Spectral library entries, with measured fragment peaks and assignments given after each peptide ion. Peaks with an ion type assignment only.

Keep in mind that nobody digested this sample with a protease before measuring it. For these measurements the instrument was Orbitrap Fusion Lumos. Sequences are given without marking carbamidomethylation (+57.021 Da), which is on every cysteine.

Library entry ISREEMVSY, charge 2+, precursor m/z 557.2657
104.053 2 imm M
136.075 13 imm Y
159.113 1 internal VS-CO
182.081 42 y1
187.107 3 internal VS
251.101 4 y2-H2O
269.112 53 y2
357.224 1 b3
502.223 1 internal SREE
587.312 2 a5
615.308 20 b5
718.353 16 a6
746.348 73 b6
817.421 68 a7
827.404 2 b7-H2O
845.416 100 b7
904.453 12 a8
913.401 2 y7
914.437 16 b8-H2O
932.448 49 b8
1000.439 7 y8
Estimated confidence: very high, 99%

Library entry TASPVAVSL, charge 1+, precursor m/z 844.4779
173.092 9 b2
219.134 14 y2
258.144 6 internal AVS
260.123 17 b3
266.149 12 internal SPV-H2O
268.165 100 internal PVA
284.160 27 internal SPV
339.166 10 b4-H2O
355.197 50 internal ASPV
357.176 10 b4
367.233 36 internal PVAV
428.249 8 a5
438.234 18 b5-H2O
454.265 26 internal PVAVS
456.244 21 b5
499.287 8 a6
509.271 44 b6-H2O
527.281 37 b6
585.360 15 y6
608.339 17 b7-H2O
626.350 11 b7
Estimated confidence: very high, 99%

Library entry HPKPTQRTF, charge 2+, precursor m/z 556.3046
110.071 10 imm H
226.155 8 internal PK
235.118 19 b2
345.202 9 b3-H2O
363.213 1 b3
652.340 2 y5
731.379 1 y6-H2O
732.368 1 y6-NH3
749.392 64 y6
845.469 2 b7
860.463 2 y7-NH3
877.487 39 y7
946.522 4 b8
957.515 1 y8-NH3
974.539 66 y8
1111.597 100 p
Estimated confidence: very high, 99%

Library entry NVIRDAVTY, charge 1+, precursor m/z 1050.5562
136.075 4 imm Y
186.123 31 a2
201.123 4 internal VT
214.118 47 b2
283.128 5 y2
286.140 4 internal DAV
327.202 22 b3
455.308 7 a4
466.276 10 b4-NH3
483.302 25 b4
581.303 34 b5-NH3
598.329 46 b5
641.370 12 a6
652.339 46 b6-NH3
669.365 14 b6
707.333 21 y6-NH3
724.358 13 y6
740.439 24 a7
751.409 14 b7-NH3
768.434 16 b7
837.446 6 y7
841.488 14 a8
851.476 8 b8-H2O
869.482 21 b8
936.513 5 y8
1032.545 27 p-H2O
1033.529 100 p-NH3
Estimated confidence: very high, 99%